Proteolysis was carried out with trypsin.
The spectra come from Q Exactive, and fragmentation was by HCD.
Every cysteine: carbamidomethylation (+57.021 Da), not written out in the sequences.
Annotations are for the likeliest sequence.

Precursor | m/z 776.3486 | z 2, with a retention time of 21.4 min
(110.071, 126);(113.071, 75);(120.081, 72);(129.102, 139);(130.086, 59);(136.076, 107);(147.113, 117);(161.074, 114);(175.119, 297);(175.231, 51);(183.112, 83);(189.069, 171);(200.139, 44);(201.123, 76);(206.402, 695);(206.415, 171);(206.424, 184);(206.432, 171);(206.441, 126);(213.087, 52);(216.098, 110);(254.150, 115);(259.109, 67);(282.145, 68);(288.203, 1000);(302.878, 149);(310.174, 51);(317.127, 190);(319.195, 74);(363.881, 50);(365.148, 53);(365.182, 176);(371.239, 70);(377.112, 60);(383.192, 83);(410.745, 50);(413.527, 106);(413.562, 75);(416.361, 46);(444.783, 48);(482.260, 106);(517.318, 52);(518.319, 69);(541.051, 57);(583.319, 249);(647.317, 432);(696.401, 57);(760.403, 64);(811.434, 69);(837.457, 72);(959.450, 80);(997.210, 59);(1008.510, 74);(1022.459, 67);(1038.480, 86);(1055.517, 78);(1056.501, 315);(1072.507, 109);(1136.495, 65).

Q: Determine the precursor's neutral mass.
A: Subtract 1.00728 from the m/z and multiply the result by 2: 1550.683 Da.

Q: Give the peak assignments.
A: y1 +R 175.12, y2 +L 288.20, y5 +PDM[+15.9949] 647.32, y6 +I 760.40, y8 +M[+15.9949]D 1022.46, b2 +GM 189.07, b3 +Q 317.13, y3-CH4SO 371.24, y5-CH4SO 583.32, y6-CH4SO 696.40, y7-CH4SO 811.43, y9-CH4SO 1072.51, a2 161.07, int NM[+15.9949]D 377.11

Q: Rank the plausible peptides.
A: GMQVNM[+15.9949]DIPDM[+15.9949]LR, 0.98